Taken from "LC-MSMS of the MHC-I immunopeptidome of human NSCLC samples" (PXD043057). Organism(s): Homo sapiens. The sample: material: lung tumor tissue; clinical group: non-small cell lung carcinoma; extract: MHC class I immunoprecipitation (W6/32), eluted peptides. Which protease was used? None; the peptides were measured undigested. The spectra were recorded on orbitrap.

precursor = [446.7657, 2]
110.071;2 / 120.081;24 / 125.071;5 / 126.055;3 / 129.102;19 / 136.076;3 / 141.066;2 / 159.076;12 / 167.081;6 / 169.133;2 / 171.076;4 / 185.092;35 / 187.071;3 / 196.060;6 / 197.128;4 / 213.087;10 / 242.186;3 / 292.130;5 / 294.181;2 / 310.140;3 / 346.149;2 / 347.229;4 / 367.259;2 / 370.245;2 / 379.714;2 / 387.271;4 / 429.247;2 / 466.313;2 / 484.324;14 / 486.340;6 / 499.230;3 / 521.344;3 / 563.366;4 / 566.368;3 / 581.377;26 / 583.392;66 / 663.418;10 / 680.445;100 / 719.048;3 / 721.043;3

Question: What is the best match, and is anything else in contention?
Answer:
- DPPPVLRV | 98%

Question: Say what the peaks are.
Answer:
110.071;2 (?) / 120.081;24 (?) / 125.071;5 (?) / 126.055;3 (?) / 129.102;19 (?) / 136.076;3 (?) / 141.066;2 (?) / 159.076;12 (?) / 167.081;6 (?) / 169.133;2 (int PV-CO) / 171.076;4 (?) / 185.092;35 (a2) / 187.071;3 (?) / 196.060;6 (?) / 197.128;4 (int PV) / 213.087;10 (b2) / 242.186;3 (?) / 292.130;5 (b3-H2O) / 294.181;2 (int PPV) / 310.140;3 (b3) / 346.149;2 (?) / 347.229;4 (?) / 367.259;2 (?) / 370.245;2 (y3-NH3) / 379.714;2 (b7-NH3(2+)) / 387.271;4 (y3) / 429.247;2 (?) / 466.313;2 (int PVLR) / 484.324;14 (?) / 486.340;6 (y4) / 499.230;3 (?) / 521.344;3 (?) / 563.366;4 (int PPVLR) / 566.368;3 (y5-NH3) / 581.377;26 (?) / 583.392;66 (y5) / 663.418;10 (y6-NH3) / 680.445;100 (y6) / 719.048;3 (?) / 721.043;3 (?)

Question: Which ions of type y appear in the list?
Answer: y3, y4, y5 and y6.

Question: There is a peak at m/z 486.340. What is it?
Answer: m/z 486.340 is labelled y4, which refers to the last 4 residues (VLRV), charge 1+.